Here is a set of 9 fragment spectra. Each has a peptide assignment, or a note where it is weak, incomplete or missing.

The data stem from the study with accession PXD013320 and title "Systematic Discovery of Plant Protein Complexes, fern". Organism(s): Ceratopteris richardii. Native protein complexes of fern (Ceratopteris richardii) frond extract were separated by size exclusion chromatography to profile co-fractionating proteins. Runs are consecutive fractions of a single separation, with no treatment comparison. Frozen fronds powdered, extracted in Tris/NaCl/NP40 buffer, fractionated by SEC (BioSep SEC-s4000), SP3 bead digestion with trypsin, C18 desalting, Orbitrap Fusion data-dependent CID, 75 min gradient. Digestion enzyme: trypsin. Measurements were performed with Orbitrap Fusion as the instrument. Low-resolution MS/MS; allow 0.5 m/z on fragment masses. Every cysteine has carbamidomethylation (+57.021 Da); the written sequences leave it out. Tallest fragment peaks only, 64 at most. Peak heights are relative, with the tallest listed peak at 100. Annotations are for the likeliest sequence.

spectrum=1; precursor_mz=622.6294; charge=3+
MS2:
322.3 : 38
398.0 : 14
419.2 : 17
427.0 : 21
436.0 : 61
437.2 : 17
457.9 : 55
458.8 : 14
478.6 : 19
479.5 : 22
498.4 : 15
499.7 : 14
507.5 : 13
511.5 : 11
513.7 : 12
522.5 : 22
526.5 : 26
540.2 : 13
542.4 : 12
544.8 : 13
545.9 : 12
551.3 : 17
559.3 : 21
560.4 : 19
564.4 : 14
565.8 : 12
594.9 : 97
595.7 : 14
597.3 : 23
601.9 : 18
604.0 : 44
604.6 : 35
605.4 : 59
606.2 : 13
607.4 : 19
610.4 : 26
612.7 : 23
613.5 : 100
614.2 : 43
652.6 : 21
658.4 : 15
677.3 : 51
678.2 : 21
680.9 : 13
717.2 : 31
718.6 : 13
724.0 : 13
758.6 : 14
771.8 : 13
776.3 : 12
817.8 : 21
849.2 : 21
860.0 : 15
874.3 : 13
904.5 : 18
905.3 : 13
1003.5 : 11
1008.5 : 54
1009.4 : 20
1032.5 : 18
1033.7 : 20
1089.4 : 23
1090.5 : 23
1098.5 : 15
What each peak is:
* 419.2 = y4
* 677.3 = y8
* 776.3 = y9 +V
* 817.8 = y19++
* 605.4 = b6
* 1032.5 = b11
* 1089.4 = b12 +G
* 594.9 = b13++ +V
* 724.0 = b17++
* 860.0 = b20++ +SNA
* 614.2 = b14-H2O++
* 904.5 = y11 or b9
* 606.2 = b6 iso1
* 678.2 = y8 iso1
Candidate: MVGESTEAVGAGVGGGSSNAK isolated at M+1, 90%
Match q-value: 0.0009 | Order not fixed by the main ion series: M1-V2, G3-T6, E7-A11, G14-S17, S18-A20

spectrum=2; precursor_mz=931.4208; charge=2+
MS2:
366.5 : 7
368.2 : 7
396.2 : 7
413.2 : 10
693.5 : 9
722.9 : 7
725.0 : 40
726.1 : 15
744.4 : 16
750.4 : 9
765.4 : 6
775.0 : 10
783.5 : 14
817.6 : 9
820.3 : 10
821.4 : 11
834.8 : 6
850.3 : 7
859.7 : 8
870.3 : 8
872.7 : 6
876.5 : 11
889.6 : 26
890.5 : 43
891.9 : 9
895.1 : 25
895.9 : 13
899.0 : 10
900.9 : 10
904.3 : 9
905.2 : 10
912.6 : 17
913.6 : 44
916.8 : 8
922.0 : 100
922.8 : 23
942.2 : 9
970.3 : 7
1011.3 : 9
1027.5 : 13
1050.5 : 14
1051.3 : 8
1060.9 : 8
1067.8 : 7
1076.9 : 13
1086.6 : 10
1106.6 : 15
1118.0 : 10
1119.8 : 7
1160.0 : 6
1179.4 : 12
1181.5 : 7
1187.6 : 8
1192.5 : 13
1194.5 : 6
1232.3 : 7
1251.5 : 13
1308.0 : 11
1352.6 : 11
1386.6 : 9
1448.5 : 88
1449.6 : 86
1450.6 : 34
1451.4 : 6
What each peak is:
* 820.3 = y6
* 1050.5 = y8 +TE
* 1179.4 = y9 +E
* 1448.5 = y12 +PTA
* 725.0 = y12++
* 413.2 = b4
* 912.6 = b9
* 1232.3 = y10-H2O
* 765.4 = y13-H2O++
* 396.2 = b4-NH3
* 1187.6 = b11-NH3
* 922.0 = precursor-H2O++
* 1051.3 = y8 iso1
* 1449.6 = y12 iso1
Candidate: QQGVPTAETEYFM(ox)TDK isolated at M+1, 55%

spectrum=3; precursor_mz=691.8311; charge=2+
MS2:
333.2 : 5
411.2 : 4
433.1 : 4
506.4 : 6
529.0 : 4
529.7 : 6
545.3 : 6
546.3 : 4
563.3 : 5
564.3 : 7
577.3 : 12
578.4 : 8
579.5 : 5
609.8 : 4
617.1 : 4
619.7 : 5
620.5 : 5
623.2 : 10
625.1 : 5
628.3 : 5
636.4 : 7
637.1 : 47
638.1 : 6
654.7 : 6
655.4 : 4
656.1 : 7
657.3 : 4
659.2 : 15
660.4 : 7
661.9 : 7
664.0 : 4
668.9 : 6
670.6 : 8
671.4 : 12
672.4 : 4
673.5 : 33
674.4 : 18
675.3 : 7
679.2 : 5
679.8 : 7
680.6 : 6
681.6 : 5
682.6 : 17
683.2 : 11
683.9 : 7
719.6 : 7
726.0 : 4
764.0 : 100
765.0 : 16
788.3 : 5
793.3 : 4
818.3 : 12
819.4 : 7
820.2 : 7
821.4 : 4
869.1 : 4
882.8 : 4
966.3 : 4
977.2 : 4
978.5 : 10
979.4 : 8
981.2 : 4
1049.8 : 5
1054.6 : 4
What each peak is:
* 506.4 = y4
* 577.3 = y5 +A
* 818.3 = y8 +GAI
* 978.5 = y9 +C
* 333.2 = b3 +FAN
* 564.3 = b5 +AC
* 788.3 = b8-NH3
* 682.6 = precursor-H2O++
* 683.2 = precursor-NH3++
* 819.4 = y8 iso1
* 979.4 = y9 iso1
Candidate: FANACGAIATTER isolated at M+1, 99%
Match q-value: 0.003 | Protein match: fructokinase (KP509_12G042500, A0A8T2TL62) | Species: Ceratopteris richardii | Order not fixed by the main ion series: F1-N3, G6-I8, T10-R13

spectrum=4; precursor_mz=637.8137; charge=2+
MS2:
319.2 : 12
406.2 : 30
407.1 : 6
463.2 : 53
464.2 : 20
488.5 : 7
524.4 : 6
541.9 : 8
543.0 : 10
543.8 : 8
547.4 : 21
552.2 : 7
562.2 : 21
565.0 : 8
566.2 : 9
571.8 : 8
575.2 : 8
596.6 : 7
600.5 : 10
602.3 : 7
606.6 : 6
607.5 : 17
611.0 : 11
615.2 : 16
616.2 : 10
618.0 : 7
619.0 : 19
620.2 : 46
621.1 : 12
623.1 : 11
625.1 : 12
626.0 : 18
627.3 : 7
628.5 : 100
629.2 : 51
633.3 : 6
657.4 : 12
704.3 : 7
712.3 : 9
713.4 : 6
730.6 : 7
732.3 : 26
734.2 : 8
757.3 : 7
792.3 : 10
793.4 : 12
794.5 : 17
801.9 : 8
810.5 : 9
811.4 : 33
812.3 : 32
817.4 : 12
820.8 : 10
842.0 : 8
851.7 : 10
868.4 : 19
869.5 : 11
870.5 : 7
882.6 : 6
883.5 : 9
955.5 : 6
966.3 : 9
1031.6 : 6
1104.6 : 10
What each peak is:
* 319.2 = y3 +SGR
* 406.2 = y4 +S
* 463.2 = y5 +G
* 562.2 = y6 +V
* 633.3 = y7 +A
* 732.3 = y8 +V
* 712.3 = b7
* 811.4 = b8 +V
* 868.4 = b9 +G
* 955.5 = b10 +S
* 793.4 = b8-H2O
* 628.5 = precursor-H2O++
* 629.2 = precursor-NH3++
* 407.1 = y4 iso1
* 464.2 = y5 iso1
* 869.5 = b9 iso1
Candidate: GSYSFVAVGSSGR isolated at M+1, 99%
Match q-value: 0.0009 | Protein match: Amine oxidase domain-containing protein (KP509_39G014400, A0A8T2PY94) | Species: Ceratopteris richardii | Order not fixed by the main ion series: G1-F5, S11-R13

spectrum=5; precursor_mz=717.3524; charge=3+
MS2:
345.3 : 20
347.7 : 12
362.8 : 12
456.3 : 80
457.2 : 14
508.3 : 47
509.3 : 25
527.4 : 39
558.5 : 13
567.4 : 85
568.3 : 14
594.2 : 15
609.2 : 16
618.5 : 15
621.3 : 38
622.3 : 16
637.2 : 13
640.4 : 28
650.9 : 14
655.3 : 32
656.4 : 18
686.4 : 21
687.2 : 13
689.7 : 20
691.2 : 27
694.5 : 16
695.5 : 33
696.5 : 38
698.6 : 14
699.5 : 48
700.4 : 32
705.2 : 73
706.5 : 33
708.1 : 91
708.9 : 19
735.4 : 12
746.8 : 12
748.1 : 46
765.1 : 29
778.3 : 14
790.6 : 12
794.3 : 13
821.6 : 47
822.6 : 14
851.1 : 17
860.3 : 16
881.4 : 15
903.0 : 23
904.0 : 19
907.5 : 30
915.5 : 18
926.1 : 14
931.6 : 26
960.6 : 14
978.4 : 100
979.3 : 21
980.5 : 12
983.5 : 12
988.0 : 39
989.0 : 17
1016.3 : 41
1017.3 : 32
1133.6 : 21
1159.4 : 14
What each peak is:
* 345.3 = y3 +GLR
* 508.3 = y4 +Y
* 621.3 = y5 +L
* 1133.6 = y10
* 567.4 = y10++
* 699.5 = y12++ +YT
* 748.1 = y13++ +P
* 655.3 = b5
* 915.5 = b7 +PY
* 1016.3 = b8 +T
* 708.1 = b12++
* 765.1 = b13++ +L
* 821.6 = b14++ +L
* 903.0 = b15++ +Y
* 988.0 = b17++ +GL
* 637.2 = b5-H2O
* 931.6 = b16++ or y8-H2O
* 622.3 = y5 iso1
* 656.4 = b5 iso1
* 1017.3 = b8 iso1
Candidate: M(ox)GTYWPYTPSSQLLYGLR isolated at M+1, 90%
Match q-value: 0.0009 | Order not fixed by the main ion series: M1-W5, P9-Q12, G16-L17

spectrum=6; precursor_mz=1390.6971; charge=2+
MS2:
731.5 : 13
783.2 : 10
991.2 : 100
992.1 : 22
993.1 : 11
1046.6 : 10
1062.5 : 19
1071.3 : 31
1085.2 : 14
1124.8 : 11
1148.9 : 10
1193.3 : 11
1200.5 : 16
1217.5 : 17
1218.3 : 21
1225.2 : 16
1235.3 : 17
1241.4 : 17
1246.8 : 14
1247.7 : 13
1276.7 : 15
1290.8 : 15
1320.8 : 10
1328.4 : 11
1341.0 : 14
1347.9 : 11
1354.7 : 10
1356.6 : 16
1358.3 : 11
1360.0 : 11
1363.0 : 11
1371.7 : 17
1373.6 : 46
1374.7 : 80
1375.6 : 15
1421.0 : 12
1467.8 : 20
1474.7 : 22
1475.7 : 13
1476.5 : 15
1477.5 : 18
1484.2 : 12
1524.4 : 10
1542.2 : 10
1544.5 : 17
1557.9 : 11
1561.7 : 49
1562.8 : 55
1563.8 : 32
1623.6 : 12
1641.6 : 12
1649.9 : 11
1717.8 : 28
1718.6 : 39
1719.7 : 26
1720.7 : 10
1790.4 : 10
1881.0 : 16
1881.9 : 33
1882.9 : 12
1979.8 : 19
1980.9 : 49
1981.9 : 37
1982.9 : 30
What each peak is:
* 1046.6 = y9
* 1276.7 = y11 +ET
* 1373.6 = y12 +P
* 1474.7 = y13 +T
* 1561.7 = y14 +S
* 1717.8 = y16 +GV
* 1979.8 = y18 +VY
* 1217.5 = b12
* 1356.6 = y12-NH3
* 1200.5 = b12-NH3
* 1475.7 = y13 iso1
* 1562.8 = y14 iso1
Candidate: ATDLNQGVVYGVSTPETSLDSELINR isolated at M+2, 70%; alternatively ATDLN(deam)QGVVYGVSTPETSLDSELINR isolated at M+1, 15%
Either deamidation, or the instrument picked a heavier isotope.
Protein match: NAD-dependent epimerase/dehydratase domain-containing protein (KP509_17G082800, A0A8T2SW21) | Species: Ceratopteris richardii

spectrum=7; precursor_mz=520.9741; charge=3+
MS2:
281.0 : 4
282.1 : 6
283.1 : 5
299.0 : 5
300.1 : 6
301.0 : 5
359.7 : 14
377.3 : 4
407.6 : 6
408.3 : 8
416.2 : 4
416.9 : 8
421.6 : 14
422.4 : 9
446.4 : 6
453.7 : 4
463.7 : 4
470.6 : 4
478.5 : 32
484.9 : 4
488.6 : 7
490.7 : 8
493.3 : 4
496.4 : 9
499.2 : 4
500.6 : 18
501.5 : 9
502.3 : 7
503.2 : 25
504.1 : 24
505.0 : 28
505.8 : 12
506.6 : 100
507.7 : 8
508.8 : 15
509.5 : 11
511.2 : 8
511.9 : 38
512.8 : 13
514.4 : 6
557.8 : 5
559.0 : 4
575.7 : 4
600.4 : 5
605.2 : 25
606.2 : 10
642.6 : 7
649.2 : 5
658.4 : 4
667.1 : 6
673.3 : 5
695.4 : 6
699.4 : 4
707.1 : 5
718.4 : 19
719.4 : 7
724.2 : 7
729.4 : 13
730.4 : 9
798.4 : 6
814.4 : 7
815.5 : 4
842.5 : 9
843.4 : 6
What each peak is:
* 605.2 = y5
* 718.4 = y6 +L
* 359.7 = y6++
* 416.2 = y7++ +I
* 695.4 = y12++
* 729.4 = b7
* 842.5 = b8 +I
* 421.6 = b8++
* 478.5 = b9++ +L
* 606.2 = y5 iso1
* 719.4 = y6 iso1
Candidate: LGGKPLYILVETEK isolated at M+1, 99%
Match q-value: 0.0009 | Protein match: adenine phosphoribosyltransferase (KP509_06G020500, A0A8T2ULW9) | Species: Ceratopteris richardii | Order not fixed by the main ion series: L1-G2, G3-Y7, V10-K14

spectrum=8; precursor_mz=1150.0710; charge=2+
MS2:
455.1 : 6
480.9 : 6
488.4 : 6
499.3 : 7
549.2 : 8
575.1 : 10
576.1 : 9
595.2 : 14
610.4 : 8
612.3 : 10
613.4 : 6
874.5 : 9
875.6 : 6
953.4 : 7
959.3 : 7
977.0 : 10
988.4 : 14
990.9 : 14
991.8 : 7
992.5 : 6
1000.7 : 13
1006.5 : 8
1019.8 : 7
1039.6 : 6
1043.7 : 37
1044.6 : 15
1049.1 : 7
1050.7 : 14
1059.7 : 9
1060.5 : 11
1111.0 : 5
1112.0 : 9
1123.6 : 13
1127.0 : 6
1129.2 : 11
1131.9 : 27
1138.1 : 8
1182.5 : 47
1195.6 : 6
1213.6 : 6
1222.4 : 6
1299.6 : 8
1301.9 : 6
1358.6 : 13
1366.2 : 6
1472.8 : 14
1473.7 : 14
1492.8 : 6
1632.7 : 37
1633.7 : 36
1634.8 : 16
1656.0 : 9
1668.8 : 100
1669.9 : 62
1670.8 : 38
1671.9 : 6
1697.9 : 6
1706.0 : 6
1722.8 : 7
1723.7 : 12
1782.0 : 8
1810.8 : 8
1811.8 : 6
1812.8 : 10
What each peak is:
* 575.1 = y5
* 874.5 = y7 +WI
* 988.4 = y8 +N
* 1059.7 = y9 +A
* 1472.8 = y14
* 1668.8 = y16 +PV
* 1782.0 = y17 +I
* 1723.7 = b17
* 1810.8 = b18 +S
* 499.3 = b5-H2O
* 612.3 = b6-H2O
* 1123.6 = b12-NH3
* 1222.4 = b13-NH3
* 1473.7 = y14 iso1
* 1669.9 = y16 iso1
* 1811.8 = b18 iso1
Candidate: NVESSIPVGDAAVANWISPSER isolated at M+1, 80%

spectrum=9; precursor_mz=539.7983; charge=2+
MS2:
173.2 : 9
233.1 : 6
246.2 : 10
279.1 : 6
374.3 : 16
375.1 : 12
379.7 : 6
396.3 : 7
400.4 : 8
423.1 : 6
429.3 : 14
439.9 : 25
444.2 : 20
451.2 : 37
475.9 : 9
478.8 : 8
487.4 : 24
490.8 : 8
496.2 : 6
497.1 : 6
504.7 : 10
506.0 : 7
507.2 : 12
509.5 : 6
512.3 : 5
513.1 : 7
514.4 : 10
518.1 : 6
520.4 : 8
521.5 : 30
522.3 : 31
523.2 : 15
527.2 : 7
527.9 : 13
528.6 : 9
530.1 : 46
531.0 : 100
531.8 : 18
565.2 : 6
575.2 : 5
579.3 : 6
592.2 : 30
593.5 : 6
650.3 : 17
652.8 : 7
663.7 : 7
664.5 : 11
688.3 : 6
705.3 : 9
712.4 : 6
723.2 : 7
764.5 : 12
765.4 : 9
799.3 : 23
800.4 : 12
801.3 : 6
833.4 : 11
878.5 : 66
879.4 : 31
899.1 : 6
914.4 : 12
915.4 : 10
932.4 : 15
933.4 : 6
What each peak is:
* 246.2 = y2 +VK
* 374.3 = y3 +Q
* 487.4 = y4 +L
* 650.3 = y5 +Y
* 764.5 = y6 +N
* 878.5 = y7 +N
* 439.9 = y7++
* 496.2 = y8++ +L
* 429.3 = b4
* 592.2 = b5 +Y
* 705.3 = b6 +L
* 833.4 = b7 +Q
* 932.4 = b8 +V
* 575.2 = b5-NH3
* 688.3 = b6-NH3
* 914.4 = b8-H2O
* 173.2 = a2
* 531.0 = precursor-H2O++
* 879.4 = y7 iso1
* 933.4 = b8 iso1
Candidate: SLNNYLQVK, 99%
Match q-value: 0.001 | Order not fixed by the main ion series: none